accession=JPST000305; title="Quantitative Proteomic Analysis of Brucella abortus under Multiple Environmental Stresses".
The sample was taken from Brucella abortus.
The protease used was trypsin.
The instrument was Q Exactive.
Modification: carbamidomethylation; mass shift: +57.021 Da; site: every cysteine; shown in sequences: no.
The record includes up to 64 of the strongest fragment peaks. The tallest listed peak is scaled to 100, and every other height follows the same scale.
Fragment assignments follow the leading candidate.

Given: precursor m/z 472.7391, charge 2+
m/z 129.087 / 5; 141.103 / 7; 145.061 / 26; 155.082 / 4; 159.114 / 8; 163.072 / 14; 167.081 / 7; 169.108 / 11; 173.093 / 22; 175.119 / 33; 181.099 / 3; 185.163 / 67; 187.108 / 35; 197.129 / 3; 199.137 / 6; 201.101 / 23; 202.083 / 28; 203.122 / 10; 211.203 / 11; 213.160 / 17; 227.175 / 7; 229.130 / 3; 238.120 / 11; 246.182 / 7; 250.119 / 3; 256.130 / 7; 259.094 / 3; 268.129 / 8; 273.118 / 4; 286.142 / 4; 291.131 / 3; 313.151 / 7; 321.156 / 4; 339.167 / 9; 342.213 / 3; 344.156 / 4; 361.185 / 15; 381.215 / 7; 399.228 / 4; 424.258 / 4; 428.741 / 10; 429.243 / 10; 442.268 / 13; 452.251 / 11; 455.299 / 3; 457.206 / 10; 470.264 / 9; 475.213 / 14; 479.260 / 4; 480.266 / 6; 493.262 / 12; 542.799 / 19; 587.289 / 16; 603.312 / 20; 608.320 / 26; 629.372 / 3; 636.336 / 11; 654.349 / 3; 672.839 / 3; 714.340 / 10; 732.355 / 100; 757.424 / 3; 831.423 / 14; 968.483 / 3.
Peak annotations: 163.072: y_2 +GS | 291.131: y_4 +AG | 475.213: y_6 +PS | 470.264: b_5 | 654.349: b_7 +PS | 145.061: y_2-H2O | 202.083: y_3-H2O | 273.118: y_4-H2O | 457.206: y_6-H2O | 339.167: b_4-H2O | 452.251: b_5-H2O | 636.336: b_7-H2O | 141.103: a_2 | 442.268: a_5
Candidate: APTSLPSAGGS
Match confidence: 90%
Modifications: none
Chemical formula: C39H65N11O16
Matched intensity: 21%
Bonds covered: 3 of 10
Protein: Outer membrane protein assembly factor BamE domain-containing protein (BruAb1_0788, Q57DX8)
Organism: Brucella abortus